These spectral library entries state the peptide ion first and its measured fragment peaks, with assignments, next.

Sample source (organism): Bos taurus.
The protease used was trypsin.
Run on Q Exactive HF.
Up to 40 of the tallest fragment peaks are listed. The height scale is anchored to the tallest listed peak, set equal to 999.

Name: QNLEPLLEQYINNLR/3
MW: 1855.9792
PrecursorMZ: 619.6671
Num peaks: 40
129.102 202
136.075 907 Imm-Y
147.112 173
169.133 85
175.119 394 y_1
183.149 279 int(PL-CO)
197.128 99
199.180 159
201.123 195
211.144 226 int(PL)
215.138 159 int(LE-CO)
218.059 154
225.098 92 b_2-H2O
228.134 213 int(NL)
240.097 191 int(EQ-H2O)
243.133 252 int(LE)
249.159 211
258.108 80 int(EQ)
288.202 91 y_2
311.171 208
324.228 88 int(PLL)
339.166 197 b_3-NH3
402.246 180 y_3
451.745 202
467.225 266 b_4-H2O
485.235 364 b_4
499.262 171 y_4-NH3
516.289 714 y_4
581.331 158 int(PLLEQ)
629.371 982 y_5
677.362 181 b_6-H2O
695.370 411 b_6
712.433 254
792.433 999 y_6
798.541 76
808.455 160 b_7
837.592 190
903.467 228 y_7-NH3
920.493 353 y_7
1049.537 227 y_8
ID confidence: very strong, 99%

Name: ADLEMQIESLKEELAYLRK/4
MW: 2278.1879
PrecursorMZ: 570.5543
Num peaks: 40
157.133 352
159.091 428
173.128 255
175.119 306
185.128 458
187.071 560 b_2
191.117 450
197.128 249
199.180 272
201.123 999
215.139 579
219.112 186
227.175 249
229.118 332
235.107 205
243.133 681
260.106 462
300.155 221 b_3
371.137 295
532.323 859
568.652 265
575.336 195 y_9(2+)
579.360 268 y_4
617.672 195 y_15(3+)
631.389 424
650.397 578 y_5
675.391 445 y_11(2+)
739.912 684 y_12(2+)
744.475 349
796.453 765 y_13(2+)
851.974 288 y_14-NH3(2+)
858.516 635
892.522 223 y_7
920.508 198
921.510 229
926.006 373 y_15(2+)
957.588 307
990.525 210 y_16(2+)
1021.565 374 y_8
1149.663 272 y_9
ID confidence: very strong, 99%

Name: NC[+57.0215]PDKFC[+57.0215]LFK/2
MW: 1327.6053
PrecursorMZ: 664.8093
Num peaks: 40
101.071 188
110.071 170
115.050 151
120.081 726 Imm-F
129.102 995 y_1-H2O
132.077 999
136.076 832
147.113 500 y_1
175.119 197
201.123 167
207.112 77
213.087 82
215.139 142
228.134 74
240.134 66
243.133 69
247.086 172 a_2
258.145 95
275.080 292 b_2
294.181 173 y_2
341.181 102 int(PDK)
357.158 41
421.189 53 int(FC[+57.0215]L)
488.247 66 int(PDKF)
527.773 107 y_8(2+)
528.274 126 y_8(2+)+i
567.292 58 y_4
599.280 21 y_9-NH3(2+)
607.788 127 y_9(2+)
648.279 65 int(PDKFC[+57.0215])
656.296 70 parent-NH3(2+)
714.367 66 y_5
733.369 42
761.362 104 int(PDKFC[+57.0215]L)
842.462 78 y_6
857.443 56
908.435 78
924.442 52
957.481 81 y_7
1054.538 376 y_8
ID confidence: very strong, 99%